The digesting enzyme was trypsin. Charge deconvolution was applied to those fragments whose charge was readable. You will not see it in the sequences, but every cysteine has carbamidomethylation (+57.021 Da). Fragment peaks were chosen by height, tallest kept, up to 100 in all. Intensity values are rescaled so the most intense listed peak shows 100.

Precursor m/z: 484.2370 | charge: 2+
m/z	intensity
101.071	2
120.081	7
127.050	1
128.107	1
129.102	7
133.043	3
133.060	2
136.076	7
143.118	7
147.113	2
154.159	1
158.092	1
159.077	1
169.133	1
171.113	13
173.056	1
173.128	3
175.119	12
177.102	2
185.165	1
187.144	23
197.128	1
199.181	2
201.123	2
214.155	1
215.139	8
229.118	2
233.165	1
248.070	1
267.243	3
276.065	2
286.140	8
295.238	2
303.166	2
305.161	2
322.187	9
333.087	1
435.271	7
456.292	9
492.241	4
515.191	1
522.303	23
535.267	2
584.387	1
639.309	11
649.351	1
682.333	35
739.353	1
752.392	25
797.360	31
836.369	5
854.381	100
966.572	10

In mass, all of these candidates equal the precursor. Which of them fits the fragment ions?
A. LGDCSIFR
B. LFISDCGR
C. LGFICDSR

Best fit: A
The b and y ion matches total 9 for A, 2 for B and 4 for C.

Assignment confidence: 0.99
Peak annotations:
y1: 175.119
y2: 322.187
y3: 435.271
y4: 522.303
y5: 682.333
y6: 797.360
y7: 854.381
b2: 171.113
b3: 286.140
y1-NH3: 158.092
y2-NH3: 305.161
y7-H2O: 836.369
b5-H2O: 515.191
a2: 143.118
int. GD: 173.056
int. SI-CO: 173.128
int. SI: 201.123
int. CS: 248.070
int. DC: 276.065
int. GDC: 333.087
F immonium: 120.081
C(cam) immonium: 133.043